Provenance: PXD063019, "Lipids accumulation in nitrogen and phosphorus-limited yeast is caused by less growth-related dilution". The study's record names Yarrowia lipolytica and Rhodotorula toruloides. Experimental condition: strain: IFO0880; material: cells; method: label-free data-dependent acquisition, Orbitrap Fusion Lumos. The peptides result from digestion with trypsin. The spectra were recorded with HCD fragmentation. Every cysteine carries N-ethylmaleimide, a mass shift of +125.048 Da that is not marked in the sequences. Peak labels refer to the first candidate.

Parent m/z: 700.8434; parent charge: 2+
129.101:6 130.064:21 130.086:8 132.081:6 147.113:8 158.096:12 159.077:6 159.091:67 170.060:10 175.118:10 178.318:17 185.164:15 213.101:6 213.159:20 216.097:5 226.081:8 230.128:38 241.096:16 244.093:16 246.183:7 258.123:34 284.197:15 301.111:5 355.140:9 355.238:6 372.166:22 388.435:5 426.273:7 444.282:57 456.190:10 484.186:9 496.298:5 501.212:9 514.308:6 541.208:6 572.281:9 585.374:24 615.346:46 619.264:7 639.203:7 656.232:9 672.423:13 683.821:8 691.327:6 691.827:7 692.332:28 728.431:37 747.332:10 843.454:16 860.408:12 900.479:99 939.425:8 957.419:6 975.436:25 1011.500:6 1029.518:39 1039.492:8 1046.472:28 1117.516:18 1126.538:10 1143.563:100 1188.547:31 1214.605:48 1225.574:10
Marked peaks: 147.113 y1 +K, 246.183 y2 +V, 444.282 y4 +PT, 615.346 y6 +GN, 728.431 y7 +L, 843.454 y8 +D, 900.479 y9 +G, 1029.518 y10 +E, 1143.563 y11 +N, 572.281 y11++, 1214.605 y12 +A, 258.123 b2 +WA, 372.166 b3 +N, 501.212 b4 +E, 129.101 y1-H2O, 130.086 y1-NH3, 426.273 y4-H2O, 1011.500 y10-H2O, 1126.538 y11-NH3, 355.140 b3-NH3, 484.186 b4-NH3, 541.208 b5-NH3, 656.232 b6-NH3, 230.128 a2, 692.332 parent-NH3++, 216.097 int. NE-CO, 226.081 int. NE-H2O, 244.093 int. NE, 301.111 int. NEG, 159.091 W immonium
Potential peptides: {"WANEGDLGNPTVK": "99%"}
Mass error: -0.7 ppm
Intensity explained: 65%
Bond coverage: 10 of 12
Organism: Rhodotorula toruloides
Order not fixed by the main ion series: G8-N9, P10-T11